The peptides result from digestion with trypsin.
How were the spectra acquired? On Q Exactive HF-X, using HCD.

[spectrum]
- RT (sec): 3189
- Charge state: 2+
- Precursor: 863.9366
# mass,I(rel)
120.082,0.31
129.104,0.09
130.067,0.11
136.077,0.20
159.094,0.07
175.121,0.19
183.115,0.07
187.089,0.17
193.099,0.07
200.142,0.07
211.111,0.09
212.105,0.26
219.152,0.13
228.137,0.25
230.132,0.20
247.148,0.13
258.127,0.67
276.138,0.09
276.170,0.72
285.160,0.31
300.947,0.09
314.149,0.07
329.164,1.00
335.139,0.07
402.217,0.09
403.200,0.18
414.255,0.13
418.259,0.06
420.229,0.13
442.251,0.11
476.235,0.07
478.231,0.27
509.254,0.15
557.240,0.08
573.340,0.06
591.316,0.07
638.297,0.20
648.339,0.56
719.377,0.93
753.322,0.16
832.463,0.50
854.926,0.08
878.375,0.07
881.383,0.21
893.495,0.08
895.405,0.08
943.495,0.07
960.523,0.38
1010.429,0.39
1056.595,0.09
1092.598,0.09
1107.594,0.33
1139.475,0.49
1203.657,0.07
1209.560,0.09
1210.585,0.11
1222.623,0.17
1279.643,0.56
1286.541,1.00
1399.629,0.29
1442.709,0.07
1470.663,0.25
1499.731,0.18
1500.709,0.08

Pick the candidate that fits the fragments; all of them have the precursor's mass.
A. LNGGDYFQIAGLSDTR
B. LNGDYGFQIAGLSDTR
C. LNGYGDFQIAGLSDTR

Candidate C, LNGYGDFQIAGLSDTR.

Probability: 0.99
Interpreted peaks: y7 719.377; y2 276.170; y6 648.339; y12 1279.643; y8 832.463; y9 960.523; y10 1107.594; b3 285.160; imm. F 120.082; y4 478.231; b2 228.137; imm. Y 136.077; y1 175.121; y14 1499.731; y11 1222.623; b2-NH3 211.111; int. FQ 276.138; b8 895.405; precursor-H2O++ 854.926; y5 591.316; y13 1442.709; y9-NH3 943.495; int. NGY 335.139; b8-NH3 878.375; a2 200.142